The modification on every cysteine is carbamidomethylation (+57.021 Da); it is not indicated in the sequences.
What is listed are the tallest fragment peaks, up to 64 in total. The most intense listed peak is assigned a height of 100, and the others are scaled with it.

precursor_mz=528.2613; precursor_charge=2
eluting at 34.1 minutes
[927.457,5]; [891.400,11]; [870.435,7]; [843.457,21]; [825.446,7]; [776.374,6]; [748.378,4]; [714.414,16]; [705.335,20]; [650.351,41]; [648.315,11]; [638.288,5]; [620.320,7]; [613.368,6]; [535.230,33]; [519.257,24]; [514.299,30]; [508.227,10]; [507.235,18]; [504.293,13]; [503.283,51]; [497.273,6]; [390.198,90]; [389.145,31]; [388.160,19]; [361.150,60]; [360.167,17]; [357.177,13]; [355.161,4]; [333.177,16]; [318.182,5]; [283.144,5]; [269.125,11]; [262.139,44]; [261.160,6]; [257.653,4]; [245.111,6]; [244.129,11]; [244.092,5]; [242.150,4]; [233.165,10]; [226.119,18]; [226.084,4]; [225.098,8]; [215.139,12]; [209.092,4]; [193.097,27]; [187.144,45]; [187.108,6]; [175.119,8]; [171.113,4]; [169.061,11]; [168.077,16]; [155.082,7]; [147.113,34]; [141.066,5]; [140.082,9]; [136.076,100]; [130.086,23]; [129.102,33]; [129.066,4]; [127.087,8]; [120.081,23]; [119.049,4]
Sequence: QGGYFLGAN(deam)K
Reliability: 99%
Modifications: deamidation on N9
Molecular formula: C48H70N12O15
Monoisotopic mass: 1054.5084 Da
Precursor error: -0.3 ppm
Fragment assignments: 136.076: Y immonium | 390.198: y4 | 503.283: y5 | 262.139: y2 | 650.351: y6 | 147.113: y1 | 129.102: y1-H2O | 535.230: b5-H2O | 389.145: b4-NH3 | 519.257: p-H2O++ | 120.081: F immonium | 130.086: y1-NH3 | 705.335: b7-H2O | 388.160: b4-H2O | 168.077: b2-H2O | 333.177: y3 | 357.177: int LGAN(deam) | 648.315: b6-H2O | 891.400: b9-H2O | 244.129: y2-H2O | 169.061: b2-NH3 | 233.165: int FL-CO | 225.098: b3-H2O | 870.435: y8 | 245.111: y2-NH3 | 776.374: b8-H2O | 261.160: int FL | 318.182: int FLG | 244.092: int GAN(deam) | 927.457: y9 | 129.066: int GA | 226.084: b3-NH3 | 171.113: int LG | 242.150: int LGA

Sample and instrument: Sample species: Homo sapiens. Which fragmentation method? HCD.